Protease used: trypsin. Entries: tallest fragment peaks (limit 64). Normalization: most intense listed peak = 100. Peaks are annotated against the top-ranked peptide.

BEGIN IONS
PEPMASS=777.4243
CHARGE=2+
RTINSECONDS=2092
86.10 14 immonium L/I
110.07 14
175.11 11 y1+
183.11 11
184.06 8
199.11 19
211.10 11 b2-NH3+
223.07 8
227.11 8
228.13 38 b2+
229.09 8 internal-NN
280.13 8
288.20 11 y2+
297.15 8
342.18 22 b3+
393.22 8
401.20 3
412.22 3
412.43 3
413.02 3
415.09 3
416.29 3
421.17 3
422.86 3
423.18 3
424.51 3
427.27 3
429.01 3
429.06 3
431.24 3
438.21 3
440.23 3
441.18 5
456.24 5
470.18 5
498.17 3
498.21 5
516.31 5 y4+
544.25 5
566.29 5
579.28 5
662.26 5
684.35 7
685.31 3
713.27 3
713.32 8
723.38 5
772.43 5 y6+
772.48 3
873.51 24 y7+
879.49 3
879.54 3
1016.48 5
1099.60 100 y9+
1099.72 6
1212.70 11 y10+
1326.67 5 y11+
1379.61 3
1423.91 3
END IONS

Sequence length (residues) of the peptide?
The peptide has 13 residues.

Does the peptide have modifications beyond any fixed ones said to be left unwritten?
The answer is no.

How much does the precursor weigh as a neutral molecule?
That works out to 1552.834 Da: (m/z − 1.00728) × 2.

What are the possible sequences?
INNLPETQQEVLR
Match probability: 0.99

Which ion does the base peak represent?
m/z 1099.60 represents y9+, namely the last 9 residues (PETQQEVLR), charge 1+.

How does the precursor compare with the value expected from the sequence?
Referenced to the computed m/z of 777.4177, the error is +8.4 ppm.

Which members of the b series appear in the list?
b2 and b3.

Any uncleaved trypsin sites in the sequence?
No, none.